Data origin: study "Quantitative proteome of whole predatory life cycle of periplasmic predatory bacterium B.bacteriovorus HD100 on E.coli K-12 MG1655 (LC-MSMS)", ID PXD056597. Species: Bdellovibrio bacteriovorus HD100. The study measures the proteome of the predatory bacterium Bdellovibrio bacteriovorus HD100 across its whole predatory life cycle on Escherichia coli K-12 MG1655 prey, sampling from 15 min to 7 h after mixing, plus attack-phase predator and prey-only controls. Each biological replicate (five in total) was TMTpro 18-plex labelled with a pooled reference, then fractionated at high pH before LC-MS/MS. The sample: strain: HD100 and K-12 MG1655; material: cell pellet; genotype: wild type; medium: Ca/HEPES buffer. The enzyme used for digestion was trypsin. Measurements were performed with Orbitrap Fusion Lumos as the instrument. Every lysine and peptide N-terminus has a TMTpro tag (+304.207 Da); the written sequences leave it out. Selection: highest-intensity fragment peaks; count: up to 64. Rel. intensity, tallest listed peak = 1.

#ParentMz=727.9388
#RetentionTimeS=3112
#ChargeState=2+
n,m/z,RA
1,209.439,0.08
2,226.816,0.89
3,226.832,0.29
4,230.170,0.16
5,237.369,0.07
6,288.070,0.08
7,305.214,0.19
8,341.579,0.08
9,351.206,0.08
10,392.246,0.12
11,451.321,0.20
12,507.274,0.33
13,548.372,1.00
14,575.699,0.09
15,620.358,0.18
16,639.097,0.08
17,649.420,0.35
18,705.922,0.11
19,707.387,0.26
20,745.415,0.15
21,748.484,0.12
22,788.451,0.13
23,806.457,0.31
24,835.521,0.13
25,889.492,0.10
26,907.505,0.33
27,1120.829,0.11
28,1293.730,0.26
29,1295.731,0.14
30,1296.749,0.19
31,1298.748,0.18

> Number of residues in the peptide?
A total of 8 residues.

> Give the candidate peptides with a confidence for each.
1. SDISVTPK, probability 99%

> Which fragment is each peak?
y1 451.32, y2 548.37, y3 649.42, y4 748.48, y5 835.52, b1 392.25, b2 507.27, b3 620.36, b4 707.39, b5 806.46, b6 907.51, b5-18 788.45, b6-18 889.49, tag ion 305.21

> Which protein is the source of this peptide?
ABC transporter, substrate binding protein (appA, Q6ML31), residues 533 to 540.

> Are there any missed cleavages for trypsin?
Zero missed sites.

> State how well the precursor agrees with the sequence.
That is an error of -0.5 ppm, since the calculated m/z is 727.9391.

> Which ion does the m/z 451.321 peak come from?
Ion y1 is the peak at m/z 451.321: the last residue (K), charge 1+.